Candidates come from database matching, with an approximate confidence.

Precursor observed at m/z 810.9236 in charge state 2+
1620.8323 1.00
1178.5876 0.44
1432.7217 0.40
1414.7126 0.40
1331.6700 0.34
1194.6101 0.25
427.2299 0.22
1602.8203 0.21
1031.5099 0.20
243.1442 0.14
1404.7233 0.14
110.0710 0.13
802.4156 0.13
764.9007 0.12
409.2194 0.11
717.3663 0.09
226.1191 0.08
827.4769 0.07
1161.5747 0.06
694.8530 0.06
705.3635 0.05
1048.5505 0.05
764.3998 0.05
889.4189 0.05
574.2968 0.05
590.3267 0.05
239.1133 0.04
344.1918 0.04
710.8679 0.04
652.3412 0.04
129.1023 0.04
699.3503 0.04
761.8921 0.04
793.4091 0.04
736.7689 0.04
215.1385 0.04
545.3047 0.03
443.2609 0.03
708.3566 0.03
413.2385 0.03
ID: VTNKFDTQLFHTIG
Probability correct: 99%
Mods: none; Chemical formula: C74H113N19O22; Calculated monoisotopic mass: 1619.8308 Da; Precursor error: +1.2 ppm; Matched intensity: 83%; Bond coverage: 8 of 13; Protein: Ras-related protein Rab-9A (RAB9A, P51151); Protein positions: 28-41; Precursor neutral mass: 1619.833 Da; Order not fixed by the main ion series: V1-T2, N3-K4, T7-L9, I13-G14
Assigned peaks:
1620.8323 → parent
1178.5876 → y(10)
1432.7217 → b(12)
1414.7126 → b(12)-H2O
1331.6700 → b(11)
1194.6101 → b(10)
427.2299 → y(4)
1031.5099 → y(9)
243.1442 → NK internal
1404.7233 → a(12)
110.0710 → imm. H
802.4156 → parent-NH3^2
764.9007 → b(13)-NH3^2
409.2194 → y(4)-H2O
1161.5747 → y(10)-NH3
705.3635 → b(6)
764.3998 → b(13)-H2O^2
574.2968 → y(5)
590.3267 → b(5)
239.1133 → HT internal
344.1918 → TNK internal
710.8679 → y(12)^2
215.1385 → TI internal
443.2609 → b(4)
708.3566 → b(12)-NH3^2

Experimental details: Sample species: Homo sapiens. The sample: strain: CD4.221 HLA-C*03:03 transfectant; material: B cell line cells; treatment: HIV-1 NL4-3 infection; extract: HLA class I-bound peptides (W6/32 immunoprecipitation). The peptides were analyzed without enzymatic digestion. Spectra were acquired on Orbitrap Fusion Lumos.